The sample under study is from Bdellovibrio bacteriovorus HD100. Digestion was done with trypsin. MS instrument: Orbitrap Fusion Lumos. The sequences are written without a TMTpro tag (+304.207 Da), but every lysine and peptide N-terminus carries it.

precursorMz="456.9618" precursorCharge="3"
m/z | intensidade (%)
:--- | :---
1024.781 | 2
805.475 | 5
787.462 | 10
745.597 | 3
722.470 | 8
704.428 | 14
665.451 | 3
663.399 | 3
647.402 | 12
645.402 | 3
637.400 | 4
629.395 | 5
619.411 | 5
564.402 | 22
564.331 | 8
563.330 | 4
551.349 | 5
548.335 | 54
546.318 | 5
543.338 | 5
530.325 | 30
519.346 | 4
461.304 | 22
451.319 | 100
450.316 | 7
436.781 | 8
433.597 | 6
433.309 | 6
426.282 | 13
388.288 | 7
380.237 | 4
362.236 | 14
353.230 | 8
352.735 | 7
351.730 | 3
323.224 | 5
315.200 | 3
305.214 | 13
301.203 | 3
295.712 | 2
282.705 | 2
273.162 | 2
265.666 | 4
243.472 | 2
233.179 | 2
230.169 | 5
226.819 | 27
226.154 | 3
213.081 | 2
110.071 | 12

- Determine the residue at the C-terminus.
  K, that is, lysine.

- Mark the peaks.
  451.319 y1; 548.335 b3; 530.325 b3-H2O; 564.402 y2; 461.304 b2; 704.428 b5; 362.236 b1; 305.214 tag ion; 647.402 b4; 787.462 b6-H2O; 353.230 y4-NH3(2+); 722.470 y4; 352.735 y4-H2O(2+); 433.309 a2; 629.395 b4-H2O; 805.475 b6; 619.411 a4; 665.451 y3; 282.705 y2(2+)

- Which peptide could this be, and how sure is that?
  #1 GVSVGTLK 0.99

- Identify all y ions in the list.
  y1, y2, y3 and y4.

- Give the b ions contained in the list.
  b1, b2, b3, b4, b5 and b6.

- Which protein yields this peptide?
  AsmA-like C-terminal domain-containing protein (Bd2199, Q6ML23), residues 174 to 181.

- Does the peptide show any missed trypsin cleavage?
  No site was missed.